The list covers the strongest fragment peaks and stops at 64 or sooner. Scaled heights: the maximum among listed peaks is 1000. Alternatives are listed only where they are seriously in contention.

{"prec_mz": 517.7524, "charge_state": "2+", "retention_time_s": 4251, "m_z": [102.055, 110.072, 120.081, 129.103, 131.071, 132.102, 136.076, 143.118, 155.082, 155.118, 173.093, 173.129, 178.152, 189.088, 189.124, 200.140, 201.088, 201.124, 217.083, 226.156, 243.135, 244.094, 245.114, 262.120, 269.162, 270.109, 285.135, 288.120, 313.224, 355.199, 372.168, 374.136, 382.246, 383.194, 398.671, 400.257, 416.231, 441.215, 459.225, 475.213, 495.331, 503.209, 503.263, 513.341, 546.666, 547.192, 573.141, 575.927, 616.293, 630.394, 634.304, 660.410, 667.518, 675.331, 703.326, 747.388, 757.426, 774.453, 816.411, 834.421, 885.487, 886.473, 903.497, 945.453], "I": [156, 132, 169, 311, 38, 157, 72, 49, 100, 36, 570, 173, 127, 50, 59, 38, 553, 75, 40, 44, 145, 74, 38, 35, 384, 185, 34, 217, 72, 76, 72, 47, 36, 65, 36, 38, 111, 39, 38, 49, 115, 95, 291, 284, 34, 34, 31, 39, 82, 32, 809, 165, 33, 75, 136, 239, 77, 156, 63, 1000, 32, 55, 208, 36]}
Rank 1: AESIMSFHI [99%]
Elemental formula: C46H71N11O14S; Calculated monoisotopic mass: 1033.4903 Da; Bond coverage: 7 of 8; Organism: Homo sapiens; Residues the ladder does not order: A1-E2
Assigned peaks: 102.055 is E immonium, 110.072 is H immonium, 120.081 is F immonium, 132.102 is y1, 173.093 is a2, 173.129 is int(SI-CO), 189.088 is int(ES-CO), 201.088 is b2, 201.124 is int(SI), 217.083 is int(ES), 269.162 is y2, 270.109 is b3-H2O, 285.135 is int(FH), 288.120 is b3, 372.168 is int(SFH), 383.194 is b4-H2O, 416.231 is y3, 503.209 is int(MSFH), 503.263 is y4, 616.293 is y5-H2O, 634.304 is y5, 747.388 is y6, 816.411 is y7-H2O, 834.421 is y7, 945.453 is y8-H2O

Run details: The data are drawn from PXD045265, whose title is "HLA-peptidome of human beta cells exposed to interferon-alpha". The sample was sourced from Homo sapiens. Experimental condition: strain: ECN90 beta-cell line; material: pancreatic beta cells; treatment: interferon-alpha; fraction: even HPLC fractions pool. Digestion: none; peptides measured without protease treatment. The mass spectrometer used for acquisition was Q Exactive HF.